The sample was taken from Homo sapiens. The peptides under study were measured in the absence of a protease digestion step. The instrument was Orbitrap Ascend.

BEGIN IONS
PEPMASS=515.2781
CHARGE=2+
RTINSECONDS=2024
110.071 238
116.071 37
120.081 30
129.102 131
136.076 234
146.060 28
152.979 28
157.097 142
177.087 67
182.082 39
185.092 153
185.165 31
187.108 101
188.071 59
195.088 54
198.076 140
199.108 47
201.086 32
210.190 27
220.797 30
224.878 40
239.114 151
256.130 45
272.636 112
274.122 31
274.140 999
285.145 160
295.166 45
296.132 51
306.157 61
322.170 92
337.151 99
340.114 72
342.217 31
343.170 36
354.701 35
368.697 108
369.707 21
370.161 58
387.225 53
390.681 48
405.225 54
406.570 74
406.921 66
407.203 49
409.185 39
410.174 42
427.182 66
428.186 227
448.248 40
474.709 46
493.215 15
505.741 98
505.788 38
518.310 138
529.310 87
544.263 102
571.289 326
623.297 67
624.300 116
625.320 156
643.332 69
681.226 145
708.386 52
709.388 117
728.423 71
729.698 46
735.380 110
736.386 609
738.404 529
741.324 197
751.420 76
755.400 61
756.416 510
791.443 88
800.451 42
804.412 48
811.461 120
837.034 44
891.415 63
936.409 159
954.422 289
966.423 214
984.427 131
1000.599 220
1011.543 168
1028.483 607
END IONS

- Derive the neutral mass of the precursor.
  Subtract 1.00728 from the m/z and multiply the result by 2: 1028.542 Da.

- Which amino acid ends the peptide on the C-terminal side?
  Alanine, written A.

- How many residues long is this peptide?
  The peptide is 10 residues long.

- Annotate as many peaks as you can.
  110.071 is imm. H, 177.087 is y2, 239.114 is b2, 256.130 is y3-18, 272.636 is b5^2, 274.140 is y3, 306.157 is internal PAH, 322.170 is b6^2, 369.707 is b7-18^2, 387.225 is y4, 405.225 is internal PAHV, 407.203 is b4, 518.310 is internal PAHVL, 544.263 is b5, 625.320 is b6-18, 643.332 is b6, 728.423 is a7, 738.404 is b7-18, 756.416 is b7, 791.443 is y8

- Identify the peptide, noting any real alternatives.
  HTPAHVLPSA
ID confidence: near certain

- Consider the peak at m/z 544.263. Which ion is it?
  Peak m/z 544.263 -> b5: the first 5 residues (HTPAH), charge 1+.

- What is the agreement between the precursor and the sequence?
  The computed m/z is 515.2774; the error is therefore +1.3 ppm.

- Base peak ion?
  m/z 274.140 represents y3, namely the last 3 residues (PSA), charge 1+.

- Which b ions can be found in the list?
  b2, b4, b5, b6 and b7.